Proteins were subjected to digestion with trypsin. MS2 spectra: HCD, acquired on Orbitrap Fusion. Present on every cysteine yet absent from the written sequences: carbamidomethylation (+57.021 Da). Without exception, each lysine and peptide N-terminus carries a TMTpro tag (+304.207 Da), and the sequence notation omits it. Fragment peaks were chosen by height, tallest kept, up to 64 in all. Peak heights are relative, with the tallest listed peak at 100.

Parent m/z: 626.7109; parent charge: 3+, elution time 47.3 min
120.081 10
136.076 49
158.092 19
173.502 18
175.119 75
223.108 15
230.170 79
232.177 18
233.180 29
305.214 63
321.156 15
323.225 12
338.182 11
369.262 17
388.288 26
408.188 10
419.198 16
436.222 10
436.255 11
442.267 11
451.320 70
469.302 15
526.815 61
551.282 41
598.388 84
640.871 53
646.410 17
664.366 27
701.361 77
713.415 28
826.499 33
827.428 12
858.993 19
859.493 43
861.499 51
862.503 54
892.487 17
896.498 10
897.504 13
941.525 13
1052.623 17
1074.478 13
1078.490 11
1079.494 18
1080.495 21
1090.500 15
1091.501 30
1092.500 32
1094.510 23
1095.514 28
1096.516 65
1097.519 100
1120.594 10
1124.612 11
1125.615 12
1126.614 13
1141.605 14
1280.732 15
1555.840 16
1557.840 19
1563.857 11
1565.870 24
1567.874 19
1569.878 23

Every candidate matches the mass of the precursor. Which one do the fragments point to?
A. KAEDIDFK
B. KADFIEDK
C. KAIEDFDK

KAEDIDFK, labeled A. b and y ion matches: 12 for A, 3 for B and 4 for C.

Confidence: high
Fragment assignments:
  451.320 y1 +K
  598.388 y2 +F
  713.415 y3 +D
  826.499 y4 +I
  941.525 y5 +D
  1141.605 y7 +AE
  369.262 b1^2+ +K
  469.302 b3^2+ +AE
  1052.623 b4 +D
  526.815 b4^2+
  1280.732 b6 +ID
  640.871 b6^2+
  120.081 immonium F
  305.214 tag ion